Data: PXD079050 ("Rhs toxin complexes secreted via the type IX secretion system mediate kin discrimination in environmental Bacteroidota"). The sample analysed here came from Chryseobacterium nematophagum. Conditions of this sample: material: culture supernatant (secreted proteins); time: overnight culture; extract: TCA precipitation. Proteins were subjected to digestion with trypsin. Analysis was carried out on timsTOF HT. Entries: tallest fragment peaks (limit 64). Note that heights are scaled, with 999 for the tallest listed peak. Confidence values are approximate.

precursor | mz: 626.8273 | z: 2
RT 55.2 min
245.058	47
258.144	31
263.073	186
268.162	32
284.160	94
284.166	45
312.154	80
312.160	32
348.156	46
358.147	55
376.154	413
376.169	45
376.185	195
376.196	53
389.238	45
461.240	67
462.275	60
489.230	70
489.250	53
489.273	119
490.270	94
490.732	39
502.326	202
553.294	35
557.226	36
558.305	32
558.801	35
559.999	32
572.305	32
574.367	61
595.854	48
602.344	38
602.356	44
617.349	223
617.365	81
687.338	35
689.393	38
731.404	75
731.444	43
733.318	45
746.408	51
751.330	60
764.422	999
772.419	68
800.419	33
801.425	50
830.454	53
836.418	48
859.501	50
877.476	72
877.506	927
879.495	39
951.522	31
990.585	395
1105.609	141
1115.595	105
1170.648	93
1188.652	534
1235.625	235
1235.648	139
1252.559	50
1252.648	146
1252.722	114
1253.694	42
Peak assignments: 389.238 (y3 +IEK); 502.326 (y4 +L); 617.349 (y5 +D); 764.422 (y6 +F); 877.506 (y7 +I); 990.585 (y8 +I); 1105.609 (y9 +D); 263.073 (b2 +M(ox)D); 376.154 (b3 +I); 489.230 (b4 +I); 751.330 (b6 +FD); 258.144 (y2-H2O); 746.408 (y6-H2O); 859.501 (y7-H2O); 245.058 (b2-H2O); 312.154 (b3-CH4SO); 358.147 (b3-H2O); 572.305 (b5-CH4SO); 687.338 (b6-CH4SO); 733.318 (b6-H2O); 800.419 (b7-CH4SO); 348.156 (a3); 461.240 (a4); 1252.648 (prec); 376.185 (internal IFD); 489.273 (internal DIIF)
Proposed sequence: M(ox)DIIFDLIEK - 99%
Modified residues: oxidation on M1
Chemical formula: C57H93N11O18S
Mass error: -1.6 ppm
Matched intensity: 63%
Bonds covered: 7 of 9
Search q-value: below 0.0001
Species: Chryseobacterium nematophagum